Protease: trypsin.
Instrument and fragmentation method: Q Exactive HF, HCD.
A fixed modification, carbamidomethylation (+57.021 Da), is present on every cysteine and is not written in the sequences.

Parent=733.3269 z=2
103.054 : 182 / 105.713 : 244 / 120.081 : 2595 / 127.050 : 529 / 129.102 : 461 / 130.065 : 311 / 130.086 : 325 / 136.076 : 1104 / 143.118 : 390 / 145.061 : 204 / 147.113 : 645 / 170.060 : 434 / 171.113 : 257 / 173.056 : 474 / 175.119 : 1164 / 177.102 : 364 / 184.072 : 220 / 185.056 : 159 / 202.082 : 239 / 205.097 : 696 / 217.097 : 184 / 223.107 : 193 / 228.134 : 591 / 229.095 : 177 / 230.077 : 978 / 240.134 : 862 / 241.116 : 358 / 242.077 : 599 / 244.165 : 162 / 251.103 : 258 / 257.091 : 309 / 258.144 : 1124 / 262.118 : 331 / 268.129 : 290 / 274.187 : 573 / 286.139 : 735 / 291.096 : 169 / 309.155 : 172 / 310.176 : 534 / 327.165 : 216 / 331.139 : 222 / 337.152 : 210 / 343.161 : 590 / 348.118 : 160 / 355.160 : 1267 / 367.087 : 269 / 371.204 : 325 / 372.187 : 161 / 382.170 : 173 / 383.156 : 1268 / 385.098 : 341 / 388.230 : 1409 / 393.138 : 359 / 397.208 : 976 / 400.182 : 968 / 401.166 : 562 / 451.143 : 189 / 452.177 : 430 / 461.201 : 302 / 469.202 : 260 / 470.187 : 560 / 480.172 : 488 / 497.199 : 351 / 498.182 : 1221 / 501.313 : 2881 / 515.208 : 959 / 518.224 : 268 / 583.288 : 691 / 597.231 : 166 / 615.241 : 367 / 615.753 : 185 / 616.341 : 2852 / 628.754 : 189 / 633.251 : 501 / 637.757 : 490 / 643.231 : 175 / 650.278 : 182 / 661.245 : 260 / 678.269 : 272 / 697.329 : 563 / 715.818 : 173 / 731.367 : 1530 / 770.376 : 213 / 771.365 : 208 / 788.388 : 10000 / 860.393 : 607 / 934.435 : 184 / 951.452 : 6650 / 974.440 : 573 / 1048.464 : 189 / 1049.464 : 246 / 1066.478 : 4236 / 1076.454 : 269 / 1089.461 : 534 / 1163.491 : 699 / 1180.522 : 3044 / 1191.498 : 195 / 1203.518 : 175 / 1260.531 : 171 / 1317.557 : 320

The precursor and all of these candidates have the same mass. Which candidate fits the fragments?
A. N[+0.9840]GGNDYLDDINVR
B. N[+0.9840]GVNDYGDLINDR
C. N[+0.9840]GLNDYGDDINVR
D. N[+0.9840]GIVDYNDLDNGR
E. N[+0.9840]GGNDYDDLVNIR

Option C, N[+0.9840]GLNDYGDDINVR. The b and y ion matches total 8 for A, 2 for B, 15 for C, 5 for D and 4 for E.

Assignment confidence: 95%
Annotation: [(136.076, "Y immonium"), (143.118, "int. GL-CO"), (145.061, "a2"), (171.113, "int. GL"), (173.056, "b2"), (175.119, "y1"), (202.082, "int. ND-CO"), (228.134, "int. LN"), (230.077, "int. ND"), (258.144, "a3"), (268.129, "b3-H2O"), (274.187, "y2"), (286.139, "b3"), (343.161, "int. LND"), (371.204, "y3-NH3"), (372.187, "a4"), (382.170, "b4-H2O"), (383.156, "b4-NH3"), (388.230, "y3"), (393.138, "int. NDY"), (400.182, "b4"), (401.166, "int. GDDI"), (451.143, "int. DYGD"), (497.199, "b5-H2O"), (498.182, "b5-NH3"), (501.313, "y4"), (515.208, "b5"), (616.341, "y5"), (650.278, "a6"), (661.245, "b6-NH3"), (678.269, "b6"), (731.367, "y6"), (770.376, "y7-H2O"), (771.365, "y7-NH3"), (788.388, "y7"), (951.452, "y8"), (1048.464, "y9-H2O"), (1049.464, "y9-H2O isotope"), (1066.478, "y9"), (1163.491, "y10-NH3"), (1180.522, "y10")]